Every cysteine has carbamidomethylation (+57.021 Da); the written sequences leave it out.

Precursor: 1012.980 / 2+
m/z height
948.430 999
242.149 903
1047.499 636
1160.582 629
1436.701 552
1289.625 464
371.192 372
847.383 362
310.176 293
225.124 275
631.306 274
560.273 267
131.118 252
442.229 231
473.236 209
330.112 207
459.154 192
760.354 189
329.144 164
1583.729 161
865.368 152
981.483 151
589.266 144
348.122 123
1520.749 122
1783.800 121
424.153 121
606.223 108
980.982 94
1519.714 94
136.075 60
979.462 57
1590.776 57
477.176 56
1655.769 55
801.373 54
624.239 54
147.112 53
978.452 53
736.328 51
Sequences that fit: {"LQEAM(+15.99)FELVTSEASYYK": 0.99}
Calculated mass: 2023.9449 Da
Share of listed intensity explained: 90%
Backbone bonds with an ion: 15 of 16
Species: Homo sapiens
Assignments:
147.112,y1
310.176,y2
473.236,y3
560.273,y4
631.306,y5
760.354,y6
847.383,y7
948.430,y8
1047.499,y9
1160.582,y10
1289.625,y11
1436.701,y12
1583.729,y13
1783.800,y15
242.149,b2
371.192,b3
442.229,b4
589.266,b5
736.328,b6
865.368,b7
978.452,b8
1590.776,y14-CH4SO
225.124,b2-NH3
801.373,b7-CH4SO
980.982,precursor-CH4SO(2+)
329.144,int. QEA
330.112,int. EAM(+15.99)-H2O
348.122,int. EAM(+15.99)
424.153,int. M(+15.99)FE
136.075,immonium Y
979.462,b8 M+1
981.483,precursor-CH4SO(2+) M+1

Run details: Sample organism: Homo sapiens. Enzyme used for proteolysis: trypsin. Fragmented using HCD.